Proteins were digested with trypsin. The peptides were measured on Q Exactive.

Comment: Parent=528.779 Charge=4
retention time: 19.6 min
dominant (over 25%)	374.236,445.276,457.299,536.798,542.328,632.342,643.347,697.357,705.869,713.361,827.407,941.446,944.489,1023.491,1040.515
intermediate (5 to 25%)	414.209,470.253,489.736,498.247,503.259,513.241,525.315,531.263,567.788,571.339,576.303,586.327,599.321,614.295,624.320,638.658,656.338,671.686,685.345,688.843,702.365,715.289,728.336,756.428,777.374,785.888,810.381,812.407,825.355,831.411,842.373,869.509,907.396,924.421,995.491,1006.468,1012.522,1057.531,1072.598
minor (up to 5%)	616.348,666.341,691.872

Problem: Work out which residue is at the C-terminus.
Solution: Lysine (K)

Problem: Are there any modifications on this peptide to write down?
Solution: Yes, modified as follows: carbamidomethylation on C13.

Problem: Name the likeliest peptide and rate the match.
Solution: VVRDENNNVKLEC(cam)PAINK
Assignment confidence: firm

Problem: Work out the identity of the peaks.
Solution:
m/z 542.328: y5
m/z 1040.515: b9
m/z 713.361: b6
m/z 705.869: b12++
m/z 643.347: y11++
m/z 941.446: b8
m/z 1023.491: b9-NH3
m/z 827.407: b7
m/z 374.236: y3
m/z 697.357: b12-NH3++
m/z 944.489: y8
m/z 445.276: y4
m/z 536.798: y9++
m/z 632.342: b11-H2O++
m/z 924.421: b8-NH3
m/z 1012.522: a9
m/z 831.411: y7
m/z 599.321: b5
m/z 777.374: b13-NH3++
m/z 702.365: y6
m/z 1072.598: y9
m/z 586.327: y10++
m/z 671.686: y17+++
m/z 531.263: internal KLEC(cam)
m/z 685.345: y6-NH3
m/z 810.381: b7-NH3
m/z 638.658: y16+++
m/z 414.209: b7++
m/z 576.303: b10-NH3++
m/z 785.888: b13++
m/z 691.872: y12-NH3++